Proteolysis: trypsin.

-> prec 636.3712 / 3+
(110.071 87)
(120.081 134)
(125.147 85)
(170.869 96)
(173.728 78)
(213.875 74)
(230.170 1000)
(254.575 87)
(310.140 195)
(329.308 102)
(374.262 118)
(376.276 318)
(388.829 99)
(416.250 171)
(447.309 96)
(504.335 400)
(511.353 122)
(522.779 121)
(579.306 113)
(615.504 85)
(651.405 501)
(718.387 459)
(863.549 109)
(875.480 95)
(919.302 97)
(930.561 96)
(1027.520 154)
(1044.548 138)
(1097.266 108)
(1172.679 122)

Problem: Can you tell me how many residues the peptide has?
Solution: 12 residues long.

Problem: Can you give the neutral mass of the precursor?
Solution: Subtract 1.00728 from the m/z and multiply the result by 3: 1906.092 Da.

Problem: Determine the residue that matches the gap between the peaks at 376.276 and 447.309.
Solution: It works out to 71.033, which fits alanine (A) (residue mass 71.037).

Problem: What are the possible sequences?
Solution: [+229.1629]-WYRPPDVLFGAK[+229.1629]
Reliability: secure
Close rivals: none in contention

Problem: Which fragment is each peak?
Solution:
120.081: imm F
230.170: whole tag
310.140: int PPD
376.276: y1
416.250: b1
447.309: y2
504.335: y3
522.779: b6(2+)
579.306: b2
651.405: y4
718.387: b3-NH3
863.549: y6
1027.520: b6-NH3
1044.548: b6
1172.679: y9

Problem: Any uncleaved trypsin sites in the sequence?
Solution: Count: 0.

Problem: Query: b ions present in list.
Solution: b1, b2 and b6.